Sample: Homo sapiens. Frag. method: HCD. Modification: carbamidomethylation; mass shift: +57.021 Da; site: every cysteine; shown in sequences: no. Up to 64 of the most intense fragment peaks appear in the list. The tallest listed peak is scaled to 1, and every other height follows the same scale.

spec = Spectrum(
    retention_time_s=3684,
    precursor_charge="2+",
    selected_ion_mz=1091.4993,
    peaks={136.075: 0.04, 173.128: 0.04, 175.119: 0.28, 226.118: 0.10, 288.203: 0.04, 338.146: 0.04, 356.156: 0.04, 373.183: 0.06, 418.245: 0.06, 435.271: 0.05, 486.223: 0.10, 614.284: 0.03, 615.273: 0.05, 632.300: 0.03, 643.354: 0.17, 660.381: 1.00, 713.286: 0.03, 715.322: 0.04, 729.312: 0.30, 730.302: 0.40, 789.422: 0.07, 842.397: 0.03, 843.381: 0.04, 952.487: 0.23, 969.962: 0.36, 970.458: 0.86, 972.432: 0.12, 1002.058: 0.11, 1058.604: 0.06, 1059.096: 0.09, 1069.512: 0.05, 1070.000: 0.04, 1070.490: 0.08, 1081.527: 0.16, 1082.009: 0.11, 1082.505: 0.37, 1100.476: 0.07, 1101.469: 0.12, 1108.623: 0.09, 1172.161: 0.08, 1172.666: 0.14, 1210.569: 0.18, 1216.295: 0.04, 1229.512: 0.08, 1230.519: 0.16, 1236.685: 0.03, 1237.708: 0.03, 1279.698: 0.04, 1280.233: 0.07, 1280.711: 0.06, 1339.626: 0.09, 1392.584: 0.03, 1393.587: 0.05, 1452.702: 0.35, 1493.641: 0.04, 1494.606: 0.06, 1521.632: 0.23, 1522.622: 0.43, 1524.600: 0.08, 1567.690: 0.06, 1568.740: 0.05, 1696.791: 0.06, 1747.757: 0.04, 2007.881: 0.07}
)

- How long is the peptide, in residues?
  17 amino acid residues.

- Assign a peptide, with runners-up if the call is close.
  (+43.01)-AESRQDLEEEYEPQFLR
Chance of being right: 0.99
Alternatives: none

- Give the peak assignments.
  175.119 y1; 288.203 y2; 435.271 y3; 660.381 y5; 789.422 y6; 952.487 y7; 1081.527 y8; 1210.569 y9; 1339.626 y10; 1452.702 y11; 969.962 y15^2; 615.273 b5; 730.302 b6; 843.381 b7; 972.432 b8; 1101.469 b9; 1230.519 b10; 1393.587 b11; 1522.622 b12; 1747.757 b14; 2007.881 b16; 418.245 y3-NH3; 643.354 y5-NH3; 713.286 b6-NH3; 1082.505 prec-H2O^2; 226.118 int PQ; 373.183 int ESR; 136.075 Y immonium